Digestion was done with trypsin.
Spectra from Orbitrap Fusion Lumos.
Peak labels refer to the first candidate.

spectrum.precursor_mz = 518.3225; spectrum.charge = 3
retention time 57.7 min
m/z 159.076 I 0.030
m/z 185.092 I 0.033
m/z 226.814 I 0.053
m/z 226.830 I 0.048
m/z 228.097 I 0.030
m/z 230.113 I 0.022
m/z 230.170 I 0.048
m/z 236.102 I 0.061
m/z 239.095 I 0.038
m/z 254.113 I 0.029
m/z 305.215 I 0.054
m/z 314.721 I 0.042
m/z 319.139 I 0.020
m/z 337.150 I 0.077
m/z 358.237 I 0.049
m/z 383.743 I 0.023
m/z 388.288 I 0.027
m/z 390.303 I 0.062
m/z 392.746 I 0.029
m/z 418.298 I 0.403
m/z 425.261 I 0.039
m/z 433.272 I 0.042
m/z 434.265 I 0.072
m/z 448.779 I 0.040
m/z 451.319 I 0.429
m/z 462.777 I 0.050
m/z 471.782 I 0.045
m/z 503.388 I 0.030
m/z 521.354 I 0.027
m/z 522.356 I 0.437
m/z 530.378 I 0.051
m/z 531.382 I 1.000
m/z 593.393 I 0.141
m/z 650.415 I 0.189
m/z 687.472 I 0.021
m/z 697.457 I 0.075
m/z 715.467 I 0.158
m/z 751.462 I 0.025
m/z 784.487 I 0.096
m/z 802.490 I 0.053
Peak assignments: y1 +K[+304.2071] (451.32) | y2 +A (522.36) | y3 +A (593.39) | y4 +G (650.42) | y5 +T (751.46) | b1 +[+304.2071]-I (418.30) | b2 +I (531.38) | b4 +PS (715.47) | b4-H2O (697.46) | b5-H2O (784.49) | a1 (390.30) | a2 (503.39) | a4 (687.47) | int. TG (159.08) | int. PS (185.09) | int. TGA (230.11) | whole tag (305.22)
Candidate: [+304.2071]-IIPSSTGAAK[+304.2071], probability 0.99
PTMs: a TMTpro tag on the N-terminus and a TMTpro tag on K10 | Calculated monoisotopic mass: 1551.9481 Da | Error: -1.6 ppm | Bonds covered: 8 of 9 | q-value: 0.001 | Measured neutral mass: 1551.946 Da | Order not shown by the fragments: P3-S4